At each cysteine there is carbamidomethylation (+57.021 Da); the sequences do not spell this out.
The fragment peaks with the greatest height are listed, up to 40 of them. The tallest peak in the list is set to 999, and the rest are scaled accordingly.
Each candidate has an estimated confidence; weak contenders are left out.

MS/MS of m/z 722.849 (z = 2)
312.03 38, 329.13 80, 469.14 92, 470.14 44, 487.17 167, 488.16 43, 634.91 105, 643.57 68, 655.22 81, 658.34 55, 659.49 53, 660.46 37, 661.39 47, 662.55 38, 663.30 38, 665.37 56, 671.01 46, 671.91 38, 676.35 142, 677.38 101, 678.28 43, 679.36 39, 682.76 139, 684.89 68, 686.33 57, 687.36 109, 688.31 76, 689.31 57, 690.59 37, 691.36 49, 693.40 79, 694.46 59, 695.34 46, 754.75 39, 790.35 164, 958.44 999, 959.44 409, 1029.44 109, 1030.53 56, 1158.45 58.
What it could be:
1. SAQEAPAPADATSTK, probability 99%
Formula: C59H97N17O25
Measured neutral mass: 1443.683 Da
Order not shown by the fragments: S1-Q3, P6-A7, A9-K15
Peak annotations:
312.03 38 n/a, 329.13 80 n/a, 469.14 92 b5-H2O, 470.14 44 n/a, 487.17 167 b5, 488.16 43 b5 isotope, 634.91 105 y13-H2O++, 643.57 68 n/a, 655.22 81 b7, 658.34 55 n/a, 659.49 53 n/a, 660.46 37 n/a, 661.39 47 n/a, 662.55 38 n/a, 663.30 38 n/a, 665.37 56 n/a, 671.01 46 n/a, 671.91 38 n/a, 676.35 142 y7-NH3, 677.38 101 n/a, 678.28 43 n/a, 679.36 39 n/a, 682.76 139 n/a, 684.89 68 n/a, 686.33 57 n/a, 687.36 109 n/a, 688.31 76 n/a, 689.31 57 n/a, 690.59 37 n/a, 691.36 49 n/a, 693.40 79 y7, 694.46 59 n/a, 695.34 46 n/a, 754.75 39 n/a, 790.35 164 y8, 958.44 999 y10, 959.44 409 y10 isotope, 1029.44 109 y11, 1030.53 56 y11 isotope, 1158.45 58 y12.

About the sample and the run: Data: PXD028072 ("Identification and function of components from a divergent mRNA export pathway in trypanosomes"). The biological material was derived from Trypanosoma cruzi Dm28c. Recorded for this sample: strain: Dm28c; genotype: wild type. Proteins were cut into peptides with trypsin. Acquired on LTQ Orbitrap XL ETD. Expect fragment mass errors of up to 0.5 m/z.